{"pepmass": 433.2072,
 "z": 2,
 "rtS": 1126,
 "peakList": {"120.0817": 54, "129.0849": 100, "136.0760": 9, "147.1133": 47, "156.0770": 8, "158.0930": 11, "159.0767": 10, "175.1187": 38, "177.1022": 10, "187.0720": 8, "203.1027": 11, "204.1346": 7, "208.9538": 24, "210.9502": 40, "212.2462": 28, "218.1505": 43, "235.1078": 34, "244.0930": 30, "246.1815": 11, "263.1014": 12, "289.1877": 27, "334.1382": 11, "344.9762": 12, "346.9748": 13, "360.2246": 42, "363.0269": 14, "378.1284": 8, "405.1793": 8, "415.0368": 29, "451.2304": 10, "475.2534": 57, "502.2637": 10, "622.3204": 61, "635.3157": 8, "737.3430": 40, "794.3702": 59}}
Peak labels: 120.0817 immonium F, 147.1133 y1, 159.0767 int. DA-CO, 187.0720 int. DA, 218.1505 y2, 235.1078 int. DF-CO, 244.0930 b3, 263.1014 int. DF, 289.1877 y3, 334.1382 int. FDA, 360.2246 y4, 378.1284 int. DFD, 405.1793 int. FDAA, 475.2534 y5, 622.3204 y6, 737.3430 y7, 794.3702 y8
Top candidate: AGDFDAAAK
Probability: 99%
Next best: nothing close
Formula: C37H56N10O14
Error: +2.4 ppm
Source protein: Methyltransferase type 11 domain-containing protein (BruAb1_1068, F8WJR2)
Protein's organism: Brucella abortus
Observed mass: 864.400 Da
Order not shown by the fragments: none

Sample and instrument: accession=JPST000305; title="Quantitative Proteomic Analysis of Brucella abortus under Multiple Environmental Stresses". organism=Brucella abortus. The sample was digested using trypsin. Run on Q Exactive.